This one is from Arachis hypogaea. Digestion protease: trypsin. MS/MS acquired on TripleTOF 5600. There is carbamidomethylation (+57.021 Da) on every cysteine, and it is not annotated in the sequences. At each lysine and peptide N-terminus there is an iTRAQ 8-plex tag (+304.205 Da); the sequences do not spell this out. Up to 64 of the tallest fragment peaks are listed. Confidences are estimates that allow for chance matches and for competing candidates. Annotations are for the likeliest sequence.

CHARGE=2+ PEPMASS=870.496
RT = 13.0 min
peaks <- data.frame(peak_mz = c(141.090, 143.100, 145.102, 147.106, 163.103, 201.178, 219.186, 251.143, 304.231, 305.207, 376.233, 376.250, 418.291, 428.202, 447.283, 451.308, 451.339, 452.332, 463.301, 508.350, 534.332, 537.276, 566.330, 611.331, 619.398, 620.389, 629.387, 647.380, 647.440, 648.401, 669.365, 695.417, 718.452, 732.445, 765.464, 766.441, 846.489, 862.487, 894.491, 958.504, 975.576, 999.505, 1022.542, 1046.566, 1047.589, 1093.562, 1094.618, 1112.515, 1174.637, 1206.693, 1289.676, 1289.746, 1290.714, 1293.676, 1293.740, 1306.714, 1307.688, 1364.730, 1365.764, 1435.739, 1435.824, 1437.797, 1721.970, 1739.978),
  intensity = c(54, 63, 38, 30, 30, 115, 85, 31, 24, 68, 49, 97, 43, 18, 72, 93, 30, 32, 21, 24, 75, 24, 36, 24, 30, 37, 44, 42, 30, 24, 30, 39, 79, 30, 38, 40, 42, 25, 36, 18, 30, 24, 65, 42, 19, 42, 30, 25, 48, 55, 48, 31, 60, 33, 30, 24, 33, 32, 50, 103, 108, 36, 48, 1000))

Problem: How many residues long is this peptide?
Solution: Length: 11 residues.

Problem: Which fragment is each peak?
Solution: 376.250 [b1+], 447.283 [b2+], 629.387 [b4-H2O+], 718.452 [b5+], 846.489 [b6+], 894.491 [y5+], 958.504 [b7-NH3+], 1022.542 [y6+], 1046.566 [b8+], 1093.562 [y7+], 1174.637 [b9+], 1289.676 [b10+], 1293.676 [y9+], 1364.730 [y10+], 1739.978 [p+]

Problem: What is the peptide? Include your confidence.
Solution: AASLAQEAQDK
How sure: firm, 99%
Competing matches: none